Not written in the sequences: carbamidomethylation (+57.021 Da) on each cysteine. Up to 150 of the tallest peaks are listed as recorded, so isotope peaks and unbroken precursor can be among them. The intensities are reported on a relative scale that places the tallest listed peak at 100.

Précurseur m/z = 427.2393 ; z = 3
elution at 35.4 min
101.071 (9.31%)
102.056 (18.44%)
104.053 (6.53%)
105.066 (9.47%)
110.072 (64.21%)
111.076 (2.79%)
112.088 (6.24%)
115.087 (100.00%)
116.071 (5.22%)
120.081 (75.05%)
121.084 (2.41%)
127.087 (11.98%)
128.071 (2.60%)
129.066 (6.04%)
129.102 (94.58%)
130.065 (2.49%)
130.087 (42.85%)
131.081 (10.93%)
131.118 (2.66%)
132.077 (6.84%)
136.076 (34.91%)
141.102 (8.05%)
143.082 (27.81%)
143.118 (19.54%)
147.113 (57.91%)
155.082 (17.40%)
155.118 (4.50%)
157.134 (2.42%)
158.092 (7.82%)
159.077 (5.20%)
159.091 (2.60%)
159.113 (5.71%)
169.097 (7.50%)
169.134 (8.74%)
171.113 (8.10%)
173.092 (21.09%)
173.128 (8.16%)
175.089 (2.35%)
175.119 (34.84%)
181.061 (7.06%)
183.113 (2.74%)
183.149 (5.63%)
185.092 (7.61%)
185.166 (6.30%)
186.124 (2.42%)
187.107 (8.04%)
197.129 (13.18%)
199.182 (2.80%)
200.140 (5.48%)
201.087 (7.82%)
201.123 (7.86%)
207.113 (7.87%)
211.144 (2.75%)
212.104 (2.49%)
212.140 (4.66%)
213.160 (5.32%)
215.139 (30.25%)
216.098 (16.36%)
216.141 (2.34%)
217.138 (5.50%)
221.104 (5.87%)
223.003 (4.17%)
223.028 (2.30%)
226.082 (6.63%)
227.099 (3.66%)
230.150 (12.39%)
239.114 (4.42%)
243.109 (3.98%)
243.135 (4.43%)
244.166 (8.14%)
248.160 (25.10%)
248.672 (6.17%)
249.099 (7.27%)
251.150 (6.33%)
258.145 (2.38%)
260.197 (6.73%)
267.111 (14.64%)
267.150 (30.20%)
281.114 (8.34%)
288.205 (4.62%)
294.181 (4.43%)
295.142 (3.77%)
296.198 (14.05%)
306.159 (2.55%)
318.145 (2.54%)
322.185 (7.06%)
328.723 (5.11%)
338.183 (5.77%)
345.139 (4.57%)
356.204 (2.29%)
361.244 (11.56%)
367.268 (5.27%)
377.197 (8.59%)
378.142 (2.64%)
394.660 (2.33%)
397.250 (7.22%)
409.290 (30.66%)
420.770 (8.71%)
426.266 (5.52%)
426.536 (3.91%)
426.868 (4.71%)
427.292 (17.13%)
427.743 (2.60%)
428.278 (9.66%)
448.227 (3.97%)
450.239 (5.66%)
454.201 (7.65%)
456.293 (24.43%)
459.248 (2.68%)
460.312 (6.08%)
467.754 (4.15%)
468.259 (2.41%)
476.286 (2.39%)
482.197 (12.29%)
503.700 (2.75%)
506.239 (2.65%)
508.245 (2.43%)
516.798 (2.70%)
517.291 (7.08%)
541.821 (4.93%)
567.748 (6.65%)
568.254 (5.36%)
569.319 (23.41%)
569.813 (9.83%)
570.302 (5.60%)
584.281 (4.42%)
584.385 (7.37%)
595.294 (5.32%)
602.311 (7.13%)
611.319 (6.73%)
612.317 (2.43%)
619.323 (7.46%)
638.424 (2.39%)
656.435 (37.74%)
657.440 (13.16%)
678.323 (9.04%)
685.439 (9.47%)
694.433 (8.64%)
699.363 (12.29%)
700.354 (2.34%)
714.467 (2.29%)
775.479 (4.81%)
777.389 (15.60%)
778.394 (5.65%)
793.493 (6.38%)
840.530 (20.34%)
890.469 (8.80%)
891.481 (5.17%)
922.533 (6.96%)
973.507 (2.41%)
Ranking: {"[Carbamyl]-VSQEHPVVLTK": "very strong"}
Molecular formula: C56H94N16O18; Matched intensity: 39%; Backbone bonds with an ion: 8 of 10; Protein match: Carbamoyl-phosphate synthase [ammonia], mitochondrial (CPS1, P31327); Position in protein: 1158-1168; Observed mass: 1278.696 Da; Stretches of unproven order: S2-Q3, P6-V7
Fragment annotation: y1 (147.11), y2 (248.16), y3 (361.24), y4 (460.31), y6 (656.44), y6^2 (328.72), y7 (793.49), y7^2 (397.25), y8 (922.53), y10^2 (569.32), b1 (143.08), y1-18 (129.10), y1-17 (130.09), y2-18 (230.15), y2-17^2 (116.07), y6-18 (638.42), y7-18 (775.48), y9-18^2 (516.80), y9-17^2 (517.29), b2-18 (212.10), a1 (115.09), PVV internal (296.20), SQE internal (345.14), SQEH internal (482.20), imm Q (101.07), imm E (102.06), imm H (110.07), imm H 13C (111.08), y6 13C (657.44)

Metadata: The sample derives from Homo sapiens. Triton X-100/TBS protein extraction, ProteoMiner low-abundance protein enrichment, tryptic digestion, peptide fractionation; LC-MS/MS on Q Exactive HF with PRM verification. The sample: material: liver tissue; method: LC-MS/MS, Q Exactive HF. The proteins were cleaved with trypsin. Acquired with HCD fragmentation.